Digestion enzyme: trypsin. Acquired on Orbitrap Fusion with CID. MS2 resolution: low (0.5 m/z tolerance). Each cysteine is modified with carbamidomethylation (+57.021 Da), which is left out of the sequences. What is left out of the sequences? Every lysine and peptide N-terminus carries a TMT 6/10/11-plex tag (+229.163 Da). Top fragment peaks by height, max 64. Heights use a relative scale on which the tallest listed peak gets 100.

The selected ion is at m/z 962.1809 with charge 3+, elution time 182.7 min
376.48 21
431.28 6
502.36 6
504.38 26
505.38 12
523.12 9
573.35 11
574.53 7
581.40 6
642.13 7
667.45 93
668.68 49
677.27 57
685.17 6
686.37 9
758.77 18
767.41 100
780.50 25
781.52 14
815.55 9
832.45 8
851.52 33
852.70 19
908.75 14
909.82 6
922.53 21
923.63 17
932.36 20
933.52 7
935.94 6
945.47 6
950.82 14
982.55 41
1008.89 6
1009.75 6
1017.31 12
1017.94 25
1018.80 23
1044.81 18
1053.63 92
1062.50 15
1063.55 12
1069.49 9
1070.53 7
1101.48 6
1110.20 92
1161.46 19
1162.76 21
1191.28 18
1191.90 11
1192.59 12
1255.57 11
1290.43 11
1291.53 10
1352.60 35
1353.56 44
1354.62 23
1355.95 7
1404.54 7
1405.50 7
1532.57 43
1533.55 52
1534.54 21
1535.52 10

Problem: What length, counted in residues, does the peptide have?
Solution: 21 residues in total.

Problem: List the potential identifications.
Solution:
* IVGGEFTEVENQPWFAAIYQK | very strong

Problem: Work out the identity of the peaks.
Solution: y2 (504.38), y2 M+1 (505.38), b9++ (581.40), y3 (667.45), y4 (780.50), y4 M+1 (781.52), b13++ (815.55), b6 (832.45), y5 (851.52), y5 M+1 (852.70), b14++ (908.75), y6 (922.53), b16++ or y15-H2O++ (1017.94), b8 (1062.50), b8 M+1 (1063.55), y7 (1069.49), y7 M+1 (1070.53), b19++ (1191.28), y8 or b20++ (1255.57), y9 (1352.60)

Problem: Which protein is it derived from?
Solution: Urokinase-type plasminogen activator (Plau, P06869), residues 180 to 200.

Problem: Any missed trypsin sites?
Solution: Missed cleavages: none.